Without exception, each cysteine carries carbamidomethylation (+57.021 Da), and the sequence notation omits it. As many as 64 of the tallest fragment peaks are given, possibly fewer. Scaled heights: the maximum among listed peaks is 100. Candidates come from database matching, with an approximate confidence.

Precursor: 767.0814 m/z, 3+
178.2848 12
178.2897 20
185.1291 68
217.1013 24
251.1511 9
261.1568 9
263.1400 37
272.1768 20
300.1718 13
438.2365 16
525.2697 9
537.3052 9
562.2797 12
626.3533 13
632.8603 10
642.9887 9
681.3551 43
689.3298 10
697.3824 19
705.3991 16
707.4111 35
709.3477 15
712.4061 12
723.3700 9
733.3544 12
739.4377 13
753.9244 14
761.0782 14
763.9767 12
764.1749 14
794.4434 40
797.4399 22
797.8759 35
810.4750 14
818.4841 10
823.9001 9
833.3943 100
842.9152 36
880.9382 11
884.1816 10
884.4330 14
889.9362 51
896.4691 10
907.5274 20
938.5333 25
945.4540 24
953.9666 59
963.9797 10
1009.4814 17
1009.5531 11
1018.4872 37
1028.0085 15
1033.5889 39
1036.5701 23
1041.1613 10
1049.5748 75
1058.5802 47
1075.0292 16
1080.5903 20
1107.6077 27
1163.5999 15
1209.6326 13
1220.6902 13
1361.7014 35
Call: VLAE(me)QALAQPTTDELMTLVNK
Posterior probability: 0.35
Measured neutral mass: 2298.222 Da
Peak assignments:
261.1568,y2
537.3052,b5-H2O
626.3533,b6
681.3551,y12 2+
705.3991,y6
739.4377,b7
761.0782,p-H2O 3+
810.4750,b8
818.4841,y7
938.5333,b9
1163.5999,y10
1361.7014,y12

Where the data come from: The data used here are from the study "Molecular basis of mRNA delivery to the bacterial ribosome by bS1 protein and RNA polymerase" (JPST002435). The sample is from Escherichia coli. Proteolysis was carried out with trypsin. Instrument = Orbitrap Fusion Lumos; fragmentation = HCD.